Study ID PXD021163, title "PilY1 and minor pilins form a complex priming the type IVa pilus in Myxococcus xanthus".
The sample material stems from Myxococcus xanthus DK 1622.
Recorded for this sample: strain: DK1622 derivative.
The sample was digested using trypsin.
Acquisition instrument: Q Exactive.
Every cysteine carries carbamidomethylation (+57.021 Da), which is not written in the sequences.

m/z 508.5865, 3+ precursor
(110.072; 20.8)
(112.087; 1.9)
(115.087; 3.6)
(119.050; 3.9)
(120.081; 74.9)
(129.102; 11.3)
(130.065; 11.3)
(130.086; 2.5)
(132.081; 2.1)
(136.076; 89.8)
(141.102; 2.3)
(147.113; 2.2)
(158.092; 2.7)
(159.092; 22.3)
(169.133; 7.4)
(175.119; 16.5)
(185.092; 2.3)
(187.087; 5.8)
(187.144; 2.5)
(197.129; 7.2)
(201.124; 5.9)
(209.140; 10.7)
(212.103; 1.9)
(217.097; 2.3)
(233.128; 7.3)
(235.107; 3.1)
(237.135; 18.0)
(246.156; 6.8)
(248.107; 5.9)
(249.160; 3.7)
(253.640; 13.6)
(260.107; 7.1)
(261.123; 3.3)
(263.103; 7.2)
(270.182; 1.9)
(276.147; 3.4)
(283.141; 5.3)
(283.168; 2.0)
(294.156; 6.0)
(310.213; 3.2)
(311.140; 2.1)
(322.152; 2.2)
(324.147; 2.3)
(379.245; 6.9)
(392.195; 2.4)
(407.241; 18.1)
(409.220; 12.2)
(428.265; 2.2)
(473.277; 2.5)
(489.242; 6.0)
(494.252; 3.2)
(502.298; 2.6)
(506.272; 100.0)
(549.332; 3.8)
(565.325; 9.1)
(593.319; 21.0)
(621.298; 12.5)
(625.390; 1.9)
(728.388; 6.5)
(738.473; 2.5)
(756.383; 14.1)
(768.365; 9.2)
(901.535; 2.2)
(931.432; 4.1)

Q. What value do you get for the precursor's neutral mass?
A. A neutral mass of 1522.738 Da follows from (m/z − 1.00728) × 3.

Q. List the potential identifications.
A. HVGLWYFDPYAR
Probability correct: 99%

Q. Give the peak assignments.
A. 110.072 = immonium H, 112.087 = immonium R-17, 120.081 = immonium F, 136.076 = immonium Y, 158.092 = y1-17, 159.092 = immonium W, 175.119 = y1, 209.140 = a2, 233.128 = internal PY-28, 235.107 = internal YA, 237.135 = b2, 246.156 = y2, 253.640 = y4^2+, 261.123 = internal PY, 263.103 = internal FD, 270.182 = internal VGL, 276.147 = b3-18, 294.156 = b3, 311.140 = internal YF, 379.245 = a4, 392.195 = y3-17, 407.241 = b4, 409.220 = y3, 489.242 = y4-17, 506.272 = y4, 565.325 = a5, 593.319 = b5, 621.298 = y5, 728.388 = a6, 756.383 = b6, 768.365 = y6, 931.432 = y7

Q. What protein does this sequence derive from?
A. Peptidyl-dipeptidase Dcp (dcp, Q1DA16), residues 451 to 462.

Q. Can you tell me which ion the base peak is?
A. The ion at m/z 506.272 is y4, corresponding to the last 4 residues (PYAR), charge 1+.